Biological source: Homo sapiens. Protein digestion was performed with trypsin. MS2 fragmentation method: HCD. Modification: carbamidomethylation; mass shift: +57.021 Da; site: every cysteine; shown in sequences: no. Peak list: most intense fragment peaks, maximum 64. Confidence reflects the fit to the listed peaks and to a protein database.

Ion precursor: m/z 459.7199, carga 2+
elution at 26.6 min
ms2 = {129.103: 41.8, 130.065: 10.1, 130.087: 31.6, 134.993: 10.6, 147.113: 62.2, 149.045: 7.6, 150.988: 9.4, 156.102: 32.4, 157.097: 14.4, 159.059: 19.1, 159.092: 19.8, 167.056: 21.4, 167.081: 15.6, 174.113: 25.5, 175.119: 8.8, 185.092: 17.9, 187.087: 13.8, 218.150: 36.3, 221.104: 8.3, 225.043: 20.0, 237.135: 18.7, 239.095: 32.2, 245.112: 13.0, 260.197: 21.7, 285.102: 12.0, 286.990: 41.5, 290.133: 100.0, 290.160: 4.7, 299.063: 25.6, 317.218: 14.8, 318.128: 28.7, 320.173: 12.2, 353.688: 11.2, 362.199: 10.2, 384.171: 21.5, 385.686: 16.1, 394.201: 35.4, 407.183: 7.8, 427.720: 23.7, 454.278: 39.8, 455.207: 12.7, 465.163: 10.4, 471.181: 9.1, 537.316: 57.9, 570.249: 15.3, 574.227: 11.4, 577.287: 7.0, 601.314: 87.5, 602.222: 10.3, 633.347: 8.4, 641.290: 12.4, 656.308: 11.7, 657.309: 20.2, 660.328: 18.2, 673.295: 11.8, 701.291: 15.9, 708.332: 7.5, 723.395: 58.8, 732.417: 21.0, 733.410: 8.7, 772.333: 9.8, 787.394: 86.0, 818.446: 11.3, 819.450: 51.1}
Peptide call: MWM[Oxidation]HVAK (99%)
Molecular formula: C41H63N11O9S2
Monoisotopic mass: 917.4252 Da
Intensity explained: 61%
Bonds covered: 6 of 6
From protein: Tubulinyl-Tyr carboxypeptidase 2 (VASH2, Q86V25)
Residues: 66-72
Species: Homo sapiens
Order not fixed by the main ion series: none
Annotated peaks: 147.113 -> y1, 218.150 -> y2, 317.218 -> y3, 454.278 -> y4, 601.314 -> y5, 787.394 -> y6, 394.201 -> y6 2+, 318.128 -> b2, 465.163 -> b3, 602.222 -> b4, 701.291 -> b5, 772.333 -> b6, 129.103 -> y1-H2O, 130.087 -> y1-NH3, 537.316 -> y5-CH4SO, 723.395 -> y6-CH4SO, 362.199 -> y6-CH4SO 2+, 385.686 -> y6-NH3 2+, 708.332 -> b6-CH4SO, 290.133 -> a2, 574.227 -> a4, 673.295 -> a5, 427.720 -> precursor-CH4SO 2+, 237.135 -> int. HV, 285.102 -> int. M[Oxidation]H, 384.171 -> int. M[Oxidation]HV, 455.207 -> int. M[Oxidation]HVA, 471.181 -> int. WM[Oxidation]H, 570.249 -> int. WM[Oxidation]HV, 159.092 -> imm. W